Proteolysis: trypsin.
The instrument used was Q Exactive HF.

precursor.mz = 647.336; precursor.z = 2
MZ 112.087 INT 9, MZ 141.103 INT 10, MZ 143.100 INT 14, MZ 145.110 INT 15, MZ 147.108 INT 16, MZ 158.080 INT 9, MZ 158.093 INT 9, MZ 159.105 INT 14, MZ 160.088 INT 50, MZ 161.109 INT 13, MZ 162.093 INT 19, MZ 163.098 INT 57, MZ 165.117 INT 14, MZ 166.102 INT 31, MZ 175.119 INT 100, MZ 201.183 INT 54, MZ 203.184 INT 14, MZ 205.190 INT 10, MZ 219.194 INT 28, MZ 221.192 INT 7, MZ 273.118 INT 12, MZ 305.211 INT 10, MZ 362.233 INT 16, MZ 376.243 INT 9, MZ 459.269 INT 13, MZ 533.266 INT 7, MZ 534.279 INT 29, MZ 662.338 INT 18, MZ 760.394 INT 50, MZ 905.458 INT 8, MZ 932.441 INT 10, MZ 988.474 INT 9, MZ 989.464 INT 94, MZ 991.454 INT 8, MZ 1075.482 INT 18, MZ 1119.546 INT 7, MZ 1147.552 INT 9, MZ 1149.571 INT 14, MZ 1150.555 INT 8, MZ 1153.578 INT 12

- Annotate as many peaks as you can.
  imm(R-NH3)	112.087
y1-NH3	158.093
y1	175.119
y2-NH3	273.118
cleaved tag	305.211
b1	362.233
y5	533.266
b3	534.279
b5	662.338
y8	760.394
b8	905.458
y10	932.441
b10	1119.546

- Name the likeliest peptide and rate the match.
  [iTRAQ8plex]-GGDGAVSGVDR 99%

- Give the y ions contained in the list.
  y1, y5, y8 and y10.

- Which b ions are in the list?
  b1, b3, b5, b8 and b10.

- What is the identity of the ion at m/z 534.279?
  m/z 534.279, ion b3, the first 3 residues (GGD), charge 1+.